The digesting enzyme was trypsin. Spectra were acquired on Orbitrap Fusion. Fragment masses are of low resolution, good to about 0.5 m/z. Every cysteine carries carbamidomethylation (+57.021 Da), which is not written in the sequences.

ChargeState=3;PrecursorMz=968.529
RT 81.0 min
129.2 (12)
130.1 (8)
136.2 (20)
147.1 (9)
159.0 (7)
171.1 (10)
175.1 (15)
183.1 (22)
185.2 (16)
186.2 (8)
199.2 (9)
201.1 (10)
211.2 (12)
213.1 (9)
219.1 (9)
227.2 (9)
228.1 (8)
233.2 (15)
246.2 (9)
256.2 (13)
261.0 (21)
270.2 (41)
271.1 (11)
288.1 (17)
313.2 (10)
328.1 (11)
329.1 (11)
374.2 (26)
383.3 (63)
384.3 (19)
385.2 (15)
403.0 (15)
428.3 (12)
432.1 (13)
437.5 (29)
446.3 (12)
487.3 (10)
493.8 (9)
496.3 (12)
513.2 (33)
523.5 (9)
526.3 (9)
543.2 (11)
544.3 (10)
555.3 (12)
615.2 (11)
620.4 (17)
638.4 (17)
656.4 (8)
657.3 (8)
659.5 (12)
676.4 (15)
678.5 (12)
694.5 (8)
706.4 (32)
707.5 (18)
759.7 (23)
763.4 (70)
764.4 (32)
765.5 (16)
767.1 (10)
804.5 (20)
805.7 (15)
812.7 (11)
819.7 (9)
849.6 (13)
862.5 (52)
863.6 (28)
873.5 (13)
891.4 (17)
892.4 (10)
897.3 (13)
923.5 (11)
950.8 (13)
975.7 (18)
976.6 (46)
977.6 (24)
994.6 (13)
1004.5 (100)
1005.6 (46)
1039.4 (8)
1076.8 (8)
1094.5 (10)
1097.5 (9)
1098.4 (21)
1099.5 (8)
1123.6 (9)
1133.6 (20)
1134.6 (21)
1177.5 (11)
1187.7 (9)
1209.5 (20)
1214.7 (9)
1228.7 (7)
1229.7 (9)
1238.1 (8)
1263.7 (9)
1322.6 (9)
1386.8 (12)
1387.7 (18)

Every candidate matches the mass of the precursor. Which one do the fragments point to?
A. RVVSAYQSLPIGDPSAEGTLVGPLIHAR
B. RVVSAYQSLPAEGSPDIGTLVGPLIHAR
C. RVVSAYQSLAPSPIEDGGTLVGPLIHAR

The peptide is RVVSAYQSLPIGDPSAEGTLVGPLIHAR (A). The number of matched b and y ions is 24 for A, 21 for B and 22 for C.

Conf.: 99%
Matched peaks: 175.1 -> y1; 246.2 -> y2; 383.3 -> y3; 496.3 -> y4; 706.4 -> y6; 763.4 -> y7; 862.5 -> y8; 975.7 -> y9; 1076.8 -> y10; 1133.6 -> y11; 759.7 -> y15++; 950.8 -> y19++; 256.2 -> b2; 513.2 -> b5; 676.4 -> b6; 804.5 -> b7; 891.4 -> b8; 446.3 -> b8++; 1004.5 -> b9; 1214.7 -> b11; 1386.8 -> b13; 873.5 -> b8-H2O; 136.2 -> Y immonium; 384.3 -> y3 13C; 707.5 -> y6 13C; 764.4 -> y7 13C; 863.6 -> y8 13C; 892.4 -> b8 13C; 1005.6 -> b9 13C